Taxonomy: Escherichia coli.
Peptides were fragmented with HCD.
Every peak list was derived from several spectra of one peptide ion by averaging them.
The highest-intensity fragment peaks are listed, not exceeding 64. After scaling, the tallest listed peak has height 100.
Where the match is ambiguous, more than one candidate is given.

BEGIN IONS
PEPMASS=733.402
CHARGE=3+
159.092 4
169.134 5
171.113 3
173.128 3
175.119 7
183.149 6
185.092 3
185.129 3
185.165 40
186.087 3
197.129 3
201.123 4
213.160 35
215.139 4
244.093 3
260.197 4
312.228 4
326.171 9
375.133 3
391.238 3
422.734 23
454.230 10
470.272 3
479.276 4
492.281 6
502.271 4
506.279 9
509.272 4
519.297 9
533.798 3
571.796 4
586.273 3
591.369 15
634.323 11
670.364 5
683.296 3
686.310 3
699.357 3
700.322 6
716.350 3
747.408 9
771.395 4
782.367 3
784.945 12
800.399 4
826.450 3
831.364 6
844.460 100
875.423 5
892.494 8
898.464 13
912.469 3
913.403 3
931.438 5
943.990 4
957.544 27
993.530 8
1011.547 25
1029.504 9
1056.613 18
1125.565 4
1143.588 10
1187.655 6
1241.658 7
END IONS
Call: VLVN(+0.98)DKGGNLMVLPLDQMLK (0.60); VLVNDKGGN(+0.98)LMVLPLDQMLK (0.40)
Positional isomers that this scan does not fully resolve.
From protein: Modulator of FtsH protease HflK (hflK, P0ABC7)
Protein's organism: Escherichia coli
What each peak is (best match): 185.165: a2, 213.160: b2, 244.093: internal DQ, 260.197: y2, 312.228: b3, 326.171: internal PLD, 375.133: internal DQM, 391.238: y3, 422.734: y7 2+, 454.230: internal PLDQ, 470.272: y8-H2O 2+, 479.276: y8 2+, 502.271: y4-NH3, 506.279: b10 2+, 519.297: y4, 571.796: b11 2+, 634.323: y5, 747.408: y6, 826.450: y7-H2O, 844.460: y7, 898.464: b9, 943.990: y17 2+, 957.544: y8, 993.530: y18 2+, 1011.547: b10, 1056.613: y9, 1125.565: b11-NH3, 1187.655: y10, 1241.658: b12